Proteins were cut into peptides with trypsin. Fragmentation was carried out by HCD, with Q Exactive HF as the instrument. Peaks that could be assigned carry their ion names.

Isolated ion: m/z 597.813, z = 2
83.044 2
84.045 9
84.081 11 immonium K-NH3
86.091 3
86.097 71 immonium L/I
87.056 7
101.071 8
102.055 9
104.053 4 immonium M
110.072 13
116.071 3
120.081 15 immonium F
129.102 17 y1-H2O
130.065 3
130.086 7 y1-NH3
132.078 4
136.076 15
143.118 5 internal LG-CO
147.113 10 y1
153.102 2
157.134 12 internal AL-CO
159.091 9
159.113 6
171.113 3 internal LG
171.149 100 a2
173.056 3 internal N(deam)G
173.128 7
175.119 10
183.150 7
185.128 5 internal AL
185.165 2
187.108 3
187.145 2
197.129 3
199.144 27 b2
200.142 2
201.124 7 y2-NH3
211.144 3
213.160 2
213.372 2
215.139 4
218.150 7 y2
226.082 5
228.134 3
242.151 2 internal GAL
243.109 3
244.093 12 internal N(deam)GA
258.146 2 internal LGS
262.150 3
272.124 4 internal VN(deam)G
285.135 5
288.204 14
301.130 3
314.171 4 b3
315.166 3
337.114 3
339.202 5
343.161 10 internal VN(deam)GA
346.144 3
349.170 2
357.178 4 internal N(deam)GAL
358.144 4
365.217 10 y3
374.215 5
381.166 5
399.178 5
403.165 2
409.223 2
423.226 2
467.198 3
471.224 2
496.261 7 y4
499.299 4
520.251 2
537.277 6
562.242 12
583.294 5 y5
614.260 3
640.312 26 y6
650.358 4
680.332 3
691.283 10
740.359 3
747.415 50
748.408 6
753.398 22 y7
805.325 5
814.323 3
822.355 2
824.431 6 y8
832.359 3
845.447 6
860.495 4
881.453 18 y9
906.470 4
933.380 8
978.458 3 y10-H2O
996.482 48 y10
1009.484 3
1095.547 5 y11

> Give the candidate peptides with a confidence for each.
VVN(deam)GALGSMFAK
How sure: 99%
Next best: none close

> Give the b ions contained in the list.
b2 and b3.

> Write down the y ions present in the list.
y1, y2, y3, y4, y5, y6, y7, y8, y9, y10 and y11.

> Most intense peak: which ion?
m/z 171.149 is a2: the first 2 residues (VV), charge 1+, minus CO.